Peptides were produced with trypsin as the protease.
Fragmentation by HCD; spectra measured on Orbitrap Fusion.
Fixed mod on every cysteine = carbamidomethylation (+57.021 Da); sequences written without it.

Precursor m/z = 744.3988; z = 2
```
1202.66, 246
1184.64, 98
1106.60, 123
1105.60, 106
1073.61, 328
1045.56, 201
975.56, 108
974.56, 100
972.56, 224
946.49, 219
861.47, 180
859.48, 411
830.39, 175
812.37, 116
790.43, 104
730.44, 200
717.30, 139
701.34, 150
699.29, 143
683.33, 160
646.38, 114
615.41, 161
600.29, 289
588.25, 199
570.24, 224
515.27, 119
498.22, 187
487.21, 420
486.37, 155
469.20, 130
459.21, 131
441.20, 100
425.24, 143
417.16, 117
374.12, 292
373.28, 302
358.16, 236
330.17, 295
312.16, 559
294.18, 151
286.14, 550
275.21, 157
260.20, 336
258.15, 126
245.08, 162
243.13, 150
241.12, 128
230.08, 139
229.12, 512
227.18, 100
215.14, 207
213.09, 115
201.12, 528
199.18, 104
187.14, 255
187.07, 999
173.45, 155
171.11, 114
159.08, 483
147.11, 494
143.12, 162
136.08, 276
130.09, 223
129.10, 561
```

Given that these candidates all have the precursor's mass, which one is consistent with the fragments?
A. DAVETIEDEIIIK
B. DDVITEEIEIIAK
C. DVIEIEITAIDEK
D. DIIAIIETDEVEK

A. Match counts for b and y ions: 12 for A, 1 for B, 1 for C and 2 for D.

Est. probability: 0.99
Annotation: 147.11 is y1+ | 260.20 is y2+ | 373.28 is y3+ | 486.37 is y4+ | 615.41 is y5+ | 730.44 is y6+ | 859.48 is y7+ | 972.56 is y8+ | 1073.61 is y9+ | 1202.66 is y10+ | 187.07 is b2+ | 286.14 is b3+ | 129.10 is y1-H2O+ | 130.09 is y1-NH3+ | 1184.64 is y10-H2O+ | 498.22 is b5-H2O+ | 159.08 is a2+ | 258.15 is a3+ | 312.16 is int(VET-H2O) | 330.17 is int(VET) | 358.16 is int(IED) | 374.12 is int(EDE) | 459.21 is int(TIED) | 487.21 is int(IEDE)